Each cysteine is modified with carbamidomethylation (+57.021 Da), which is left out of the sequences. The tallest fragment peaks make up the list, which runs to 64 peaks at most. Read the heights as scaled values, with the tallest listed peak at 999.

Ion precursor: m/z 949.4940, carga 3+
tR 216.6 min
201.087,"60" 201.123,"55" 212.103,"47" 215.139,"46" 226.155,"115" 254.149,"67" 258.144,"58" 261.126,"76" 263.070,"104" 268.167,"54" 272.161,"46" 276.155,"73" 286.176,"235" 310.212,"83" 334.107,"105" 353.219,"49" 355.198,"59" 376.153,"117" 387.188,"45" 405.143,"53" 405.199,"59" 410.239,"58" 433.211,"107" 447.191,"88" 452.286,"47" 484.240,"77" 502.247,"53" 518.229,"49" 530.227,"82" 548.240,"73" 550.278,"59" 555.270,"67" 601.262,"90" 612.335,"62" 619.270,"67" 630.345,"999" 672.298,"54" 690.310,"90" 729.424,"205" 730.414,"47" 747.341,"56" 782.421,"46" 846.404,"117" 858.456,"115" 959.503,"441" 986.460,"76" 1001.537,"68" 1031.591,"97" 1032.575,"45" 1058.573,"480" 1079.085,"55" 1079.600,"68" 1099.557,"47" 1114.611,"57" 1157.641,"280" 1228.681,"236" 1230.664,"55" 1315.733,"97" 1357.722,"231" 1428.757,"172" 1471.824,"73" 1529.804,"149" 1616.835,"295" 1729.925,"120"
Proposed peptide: TALM(ox)DAAGVASLLSTAEAVVTEVPKEEK
Confidence in the match: confident
Calculated monoisotopic mass: 2845.4631 Da
Precursor error: -1.0 ppm
Matched intensity: 81%
Bond coverage: 20 of 27
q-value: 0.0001
Precursor neutral mass: 2845.460 Da
Assigned peaks: 276.16 = y2 +EK; 405.20 = y3 +E; 630.35 = y5 +PK; 858.46 = y7 +EV; 959.50 = y8 +T; 1058.57 = y9 +V; 1157.64 = y10 +V; 1228.68 = y11 +A; 1357.72 = y12 +E; 1428.76 = y13 +A; 1529.80 = y14 +T; 1616.84 = y15 +S; 1729.93 = y16 +L; 1079.09 = y21++; 1114.61 = y22++ +A; 286.18 = b3 +TAL; 433.21 = b4 +M(ox); 548.24 = b5 +D; 619.27 = b6 +A; 690.31 = b7 +A; 747.34 = b8 +G; 846.40 = b9 +V; 258.14 = y2-H2O; 387.19 = y3-H2O; 612.34 = y5-H2O; 268.17 = b3-H2O; 484.24 = b5-CH4SO; 530.23 = b5-H2O; 601.26 = b6-H2O; 672.30 = b7-H2O; 986.46 = b11-H2O; 201.09 = internal-AE; 201.12 = internal-SL; 226.16 = internal-PK; 254.15 = internal-ASL-H2O; 261.13 = internal-LM(ox); 263.07 = internal-M(ox)D; 272.16 = internal-ASL; 334.11 = internal-M(ox)DA; 355.20 = internal-PKE; 376.15 = internal-LM(ox)D; 405.14 = internal-M(ox)DAA; 447.19 = internal-ALM(ox)D

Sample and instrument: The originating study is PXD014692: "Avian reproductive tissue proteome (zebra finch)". Sample: Taeniopygia guttata. Peptides were generated by digestion with trypsin. Acquisition details: instrument Q Exactive, fragmentation HCD.